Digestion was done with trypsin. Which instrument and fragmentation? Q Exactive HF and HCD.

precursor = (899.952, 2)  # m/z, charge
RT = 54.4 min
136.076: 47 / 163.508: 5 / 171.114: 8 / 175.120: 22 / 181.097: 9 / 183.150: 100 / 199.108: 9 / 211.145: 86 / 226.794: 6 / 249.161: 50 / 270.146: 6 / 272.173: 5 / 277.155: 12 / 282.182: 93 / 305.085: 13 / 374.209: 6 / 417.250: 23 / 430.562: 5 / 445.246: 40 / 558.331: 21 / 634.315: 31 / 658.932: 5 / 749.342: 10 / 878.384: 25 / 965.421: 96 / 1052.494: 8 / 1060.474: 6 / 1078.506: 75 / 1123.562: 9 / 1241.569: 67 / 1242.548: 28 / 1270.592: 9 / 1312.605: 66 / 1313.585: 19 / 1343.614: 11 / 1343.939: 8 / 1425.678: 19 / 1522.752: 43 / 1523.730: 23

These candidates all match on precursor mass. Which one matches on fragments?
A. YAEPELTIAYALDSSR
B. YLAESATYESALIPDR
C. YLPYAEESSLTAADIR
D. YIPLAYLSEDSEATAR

The answer is D. Ion types: b and y; matched: 1 for A, 3 for B, 5 for C and 13 for D.

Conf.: high, 99%
Peak assignments: 175.120 = y1, 634.315 = y6, 749.342 = y7, 878.384 = y8, 965.421 = y9, 1078.506 = y10, 1241.569 = y11, 1312.605 = y12, 1425.678 = y13, 1522.752 = y14, 277.155 = b2, 374.209 = b3, 558.331 = b5, 249.161 = a2, 183.150 = IP-CO internal, 211.145 = IP internal, 282.182 = PLA internal, 445.246 = PLAY internal, 136.076 = immonium Y